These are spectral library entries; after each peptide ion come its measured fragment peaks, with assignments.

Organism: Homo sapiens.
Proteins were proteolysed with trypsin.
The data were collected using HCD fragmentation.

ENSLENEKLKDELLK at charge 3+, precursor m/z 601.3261
<peaks>
• 129.10 (rel. int. 100.00) "y1-H2O"
• 130.09 (rel. int. 54.78) "y1-NH3"
• 147.11 (rel. int. 72.11) "y1"
• 173.13 (rel. int. 52.65) "internal SL-CO"
• 181.06 (rel. int. 43.59)
• 198.09 (rel. int. 24.41)
• 199.07 (rel. int. 23.22)
• 201.12 (rel. int. 25.04) "internal SL"
• 208.07 (rel. int. 12.84)
• 209.06 (rel. int. 23.72)
• 216.10 (rel. int. 16.21) "a2"
• 226.08 (rel. int. 81.48) "b2-H2O"
• 242.19 (rel. int. 18.14) "y2-H2O"
• 243.14 (rel. int. 13.58) "internal LE"
• 244.09 (rel. int. 30.68) "b2"
• 245.08 (rel. int. 16.70) "internal DE"
• 260.20 (rel. int. 61.66) "y2"
• 268.09 (rel. int. 17.00)
• 272.16 (rel. int. 21.43)
• 285.12 (rel. int. 14.61)
• 295.11 (rel. int. 52.01)
• 296.09 (rel. int. 12.18)
• 313.12 (rel. int. 61.22) "b3-H2O"
• 325.19 (rel. int. 14.00)
• 343.20 (rel. int. 38.09)
• 358.16 (rel. int. 18.26) "internal DEL"
• 373.28 (rel. int. 21.01) "y3"
• 380.20 (rel. int. 30.01)
• 381.18 (rel. int. 74.49)
• 398.21 (rel. int. 21.64)
• 408.19 (rel. int. 16.42)
• 426.20 (rel. int. 20.20) "b4-H2O"
• 459.27 (rel. int. 15.39)
• 493.82 (rel. int. 15.87) "y8++"
• 502.33 (rel. int. 39.33) "y4"
• 549.34 (rel. int. 12.15) "y9-H2O++"
• 572.36 (rel. int. 39.52)
• 592.31 (rel. int. 27.93)
• 595.66 (rel. int. 16.34)
• 596.30 (rel. int. 17.72)
• 599.34 (rel. int. 21.47) "y5-H2O"
• 606.85 (rel. int. 16.13) "y10-NH3++"
• 615.36 (rel. int. 43.14) "y10++"
• 617.35 (rel. int. 40.17) "y5"
• 670.88 (rel. int. 55.62) "y11-H2O++"
• 671.38 (rel. int. 59.98) "y11-H2O++ isotope"
• 679.88 (rel. int. 53.74) "y11++"
• 687.39 (rel. int. 24.17)
• 727.43 (rel. int. 20.41) "y6-H2O"
• 728.42 (rel. int. 13.40) "y6-NH3"
• 736.43 (rel. int. 22.10) "y12++"
• 736.93 (rel. int. 29.82) "y12++ isotope"
• 745.45 (rel. int. 40.24) "y6"
• 758.42 (rel. int. 37.52)
• 779.94 (rel. int. 39.47) "y13++"
• 780.44 (rel. int. 43.26) "y13++ isotope"
• 840.54 (rel. int. 15.04)
• 858.54 (rel. int. 41.60) "y7"
• 887.46 (rel. int. 27.46)
• 970.53 (rel. int. 14.14)
• 986.52 (rel. int. 12.70)
• 1083.61 (rel. int. 14.64)
• 1194.64 (rel. int. 13.01)
• 1212.66 (rel. int. 12.88)
</peaks>
Confidence: almost certain

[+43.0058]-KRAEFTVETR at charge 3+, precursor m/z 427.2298
<peaks>
• 120.08 (rel. int. 35.18) "immonium F"
• 129.10 (rel. int. 20.80)
• 136.08 (rel. int. 5.31)
• 155.08 (rel. int. 4.29)
• 155.12 (rel. int. 4.14)
• 158.09 (rel. int. 13.26) "y1-NH3"
• 173.13 (rel. int. 14.44) "internal TV-CO"
• 175.12 (rel. int. 32.28) "y1"
• 177.62 (rel. int. 4.60)
• 194.10 (rel. int. 4.14) "y3-H2O++"
• 201.12 (rel. int. 6.98) "internal TV"
• 229.12 (rel. int. 5.60) "internal VE"
• 232.14 (rel. int. 4.23)
• 242.14 (rel. int. 7.78)
• 252.64 (rel. int. 6.68) "y4++"
• 259.14 (rel. int. 11.83) "y2-NH3"
• 276.17 (rel. int. 83.01) "y2"
• 302.68 (rel. int. 12.24)
• 306.67 (rel. int. 5.43)
• 315.67 (rel. int. 37.21)
• 324.18 (rel. int. 39.21)
• 328.21 (rel. int. 5.11) "b2"
• 329.67 (rel. int. 4.18) "b5-NH3++"
• 338.18 (rel. int. 5.82) "b5++"
• 352.20 (rel. int. 4.22)
• 353.20 (rel. int. 4.67)
• 357.19 (rel. int. 6.38) "internal RAE"
• 366.19 (rel. int. 8.34)
• 370.17 (rel. int. 6.45)
• 374.71 (rel. int. 8.97)
• 379.70 (rel. int. 5.34) "b6-H2O++"
• 387.20 (rel. int. 22.92) "y3-H2O"
• 388.18 (rel. int. 5.48) "y3-NH3"
• 399.25 (rel. int. 5.78) "b3"
• 405.21 (rel. int. 100.00) "y3"
• 406.72 (rel. int. 8.29)
• 415.24 (rel. int. 8.77)
• 415.55 (rel. int. 6.74)
• 421.23 (rel. int. 5.48) "prec-H2O+++"
• 468.25 (rel. int. 4.62)
• 482.28 (rel. int. 5.20)
• 483.27 (rel. int. 6.01)
• 485.28 (rel. int. 8.40)
• 500.29 (rel. int. 11.05) "a4"
• 504.28 (rel. int. 88.77) "y4"
• 511.26 (rel. int. 14.15) "b4-NH3"
• 512.26 (rel. int. 9.72)
• 528.29 (rel. int. 28.86) "b4"
• 554.79 (rel. int. 5.19) "y9++"
• 561.30 (rel. int. 4.51)
• 587.32 (rel. int. 7.65) "y5-H2O"
• 604.35 (rel. int. 4.62)
• 605.33 (rel. int. 54.93) "y5"
• 611.32 (rel. int. 7.53)
• 625.34 (rel. int. 5.80)
• 629.34 (rel. int. 8.17)
• 647.36 (rel. int. 9.70) "a5"
• 658.33 (rel. int. 4.59) "b5-NH3"
• 675.36 (rel. int. 14.84) "b5"
• 732.37 (rel. int. 5.05)
• 741.37 (rel. int. 4.53)
• 752.40 (rel. int. 7.92) "y6"
• 758.39 (rel. int. 17.13) "b6-H2O"
• 776.40 (rel. int. 10.64) "b6"
</peaks>
Confidence: almost certain

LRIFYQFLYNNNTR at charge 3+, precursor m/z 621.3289
<peaks>
• 120.08 (rel. int. 34.23) "immonium F"
• 136.08 (rel. int. 29.98) "immonium Y"
• 162.51 (rel. int. 3.71)
• 175.12 (rel. int. 5.23) "y1"
• 256.00 (rel. int. 7.34)
• 274.01 (rel. int. 8.83)
• 284.01 (rel. int. 42.55)
• 287.01 (rel. int. 10.97)
• 297.03 (rel. int. 5.80)
• 313.02 (rel. int. 6.22)
• 326.48 (rel. int. 5.15)
• 333.21 (rel. int. 7.03)
• 436.55 (rel. int. 5.79)
• 454.98 (rel. int. 5.73)
• 463.27 (rel. int. 5.76)
• 497.98 (rel. int. 7.46)
• 507.97 (rel. int. 7.42)
• 509.99 (rel. int. 46.41)
• 530.35 (rel. int. 12.03) "b4"
• 596.01 (rel. int. 6.79)
• 618.29 (rel. int. 38.84) "y5"
• 693.41 (rel. int. 8.11) "b5"
• 706.84 (rel. int. 7.09)
• 764.33 (rel. int. 11.73) "y6-NH3"
• 781.36 (rel. int. 100.00) "y6"
• 821.47 (rel. int. 46.92) "b6"
• 822.46 (rel. int. 11.73)
• 894.43 (rel. int. 23.32) "y7"
• 895.45 (rel. int. 13.29)
• 941.54 (rel. int. 10.51)
• 968.54 (rel. int. 39.67) "b7"
• 1041.50 (rel. int. 10.64) "y8"
• 1082.62 (rel. int. 9.73)
• 1333.69 (rel. int. 8.39)
• 1349.17 (rel. int. 8.23)
</peaks>
Confidence: almost certain

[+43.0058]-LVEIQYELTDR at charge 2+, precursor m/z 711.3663
<peaks>
• 129.10 (rel. int. 55.08) "a1"
• 133.04 (rel. int. 7.29)
• 157.10 (rel. int. 88.23) "b1"
• 175.12 (rel. int. 65.67) "y1"
• 185.17 (rel. int. 26.00)
• 197.13 (rel. int. 12.32) "internal LT-H2O"
• 199.18 (rel. int. 85.30)
• 201.12 (rel. int. 9.70) "internal VE-CO"
• 203.10 (rel. int. 5.75)
• 213.09 (rel. int. 8.59)
• 213.16 (rel. int. 18.30)
• 215.14 (rel. int. 21.57) "internal LT"
• 225.12 (rel. int. 8.84) "internal EI-H2O"
• 226.12 (rel. int. 7.88)
• 227.18 (rel. int. 42.09)
• 228.17 (rel. int. 8.37) "a2"
• 229.12 (rel. int. 43.58) "internal VE"
• 242.15 (rel. int. 10.06) "internal IQ"
• 243.13 (rel. int. 10.44) "internal EI"
• 247.11 (rel. int. 6.99)
• 256.17 (rel. int. 94.58) "b2"
• 288.20 (rel. int. 11.41)
• 290.15 (rel. int. 8.04) "y2"
• 293.11 (rel. int. 8.92) "internal YE"
• 326.17 (rel. int. 7.17)
• 338.69 (rel. int. 7.45)
• 342.13 (rel. int. 8.03)
• 342.20 (rel. int. 30.30) "internal VEI"
• 353.18 (rel. int. 8.30)
• 356.22 (rel. int. 7.23)
• 357.21 (rel. int. 6.02) "a3"
• 373.18 (rel. int. 9.16) "y3-H2O"
• 374.17 (rel. int. 6.72) "y3-NH3"
• 385.21 (rel. int. 66.21) "b3"
• 391.13 (rel. int. 6.48)
• 391.19 (rel. int. 20.95) "y3"
• 404.15 (rel. int. 5.97)
• 421.17 (rel. int. 7.82) "internal QYE"
• 451.27 (rel. int. 10.62)
• 453.72 (rel. int. 6.48) "y7-H2O++"
• 498.30 (rel. int. 6.05) "b4"
• 504.28 (rel. int. 37.01) "y4"
• 579.33 (rel. int. 8.66)
• 615.31 (rel. int. 8.07) "y5-H2O"
• 633.32 (rel. int. 32.69) "y5"
• 645.29 (rel. int. 6.28)
• 659.35 (rel. int. 10.96)
• 676.38 (rel. int. 83.69)
• 796.38 (rel. int. 92.19) "y6"
• 836.41 (rel. int. 61.04)
• 889.41 (rel. int. 6.20)
• 906.43 (rel. int. 19.25) "y7-H2O"
• 907.42 (rel. int. 23.50) "y7-NH3"
• 924.44 (rel. int. 100.00) "y7"
• 965.45 (rel. int. 30.22)
• 1037.53 (rel. int. 74.17) "y8"
• 1066.50 (rel. int. 57.76)
• 1148.56 (rel. int. 15.11) "y9-H2O"
• 1166.57 (rel. int. 74.41) "y9"
• 1167.59 (rel. int. 7.82)
• 1177.53 (rel. int. 21.51)
• 1195.54 (rel. int. 67.29)
• 1265.64 (rel. int. 33.96) "y10"
• 1308.64 (rel. int. 10.09)
</peaks>
Confidence: almost certain